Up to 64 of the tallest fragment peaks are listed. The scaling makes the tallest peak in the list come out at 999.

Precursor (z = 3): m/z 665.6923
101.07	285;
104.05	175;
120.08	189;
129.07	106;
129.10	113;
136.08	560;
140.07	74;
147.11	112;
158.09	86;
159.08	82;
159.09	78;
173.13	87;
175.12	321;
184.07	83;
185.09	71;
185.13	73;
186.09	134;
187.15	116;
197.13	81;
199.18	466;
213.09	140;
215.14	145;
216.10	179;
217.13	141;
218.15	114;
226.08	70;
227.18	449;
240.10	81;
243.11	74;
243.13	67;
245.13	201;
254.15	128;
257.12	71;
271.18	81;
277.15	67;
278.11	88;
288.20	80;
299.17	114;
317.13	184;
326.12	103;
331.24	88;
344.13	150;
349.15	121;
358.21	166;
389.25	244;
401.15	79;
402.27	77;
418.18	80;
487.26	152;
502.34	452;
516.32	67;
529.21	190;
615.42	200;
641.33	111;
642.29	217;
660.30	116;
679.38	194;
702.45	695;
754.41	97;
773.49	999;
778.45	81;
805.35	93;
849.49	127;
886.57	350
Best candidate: ETMGQLYASQIASLLTLR [near certain, 99%]
Monoisotopic mass: 1994.0507 Da
Error: +2.2 ppm
Share of listed intensity explained: 69%
Backbone bonds with an ion: 9 of 17
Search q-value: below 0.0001
Precursor neutral mass: 1994.055 Da
Ion assignments:
101.07	immonium Q
104.05	immonium M
136.08	immonium Y
158.09	y1-NH3
175.12	y1
185.13	internal IA
186.09	internal GQ
187.15	internal LT-CO
197.13	internal LT-H2O
199.18	internal LL-CO
213.09	b2-H2O
215.14	internal LT
216.10	internal SQ
227.18	internal LL
271.18	y2-NH3
277.15	internal LY
288.20	y2
299.17	internal GQL
317.13	internal MGQ
344.13	b3-H2O
389.25	y3
401.15	b4-H2O
418.18	internal TMGQ
502.34	y4
529.21	b5-H2O
615.42	y5
642.29	b6-H2O
660.30	b6
702.45	y6
773.49	y7
805.35	b7-H2O
886.57	y8

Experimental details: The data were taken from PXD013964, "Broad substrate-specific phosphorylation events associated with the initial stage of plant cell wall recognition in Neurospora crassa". Organism of origin: Neurospora crassa. Recorded for this sample: strain: FGSC 2489; genotype: wild type; medium: Vogel's salts, pre-grown on 2% sucrose; treatment: cellobiose; dose: 0.5%; time: 2 minute. Protease used: trypsin. Run on Q Exactive.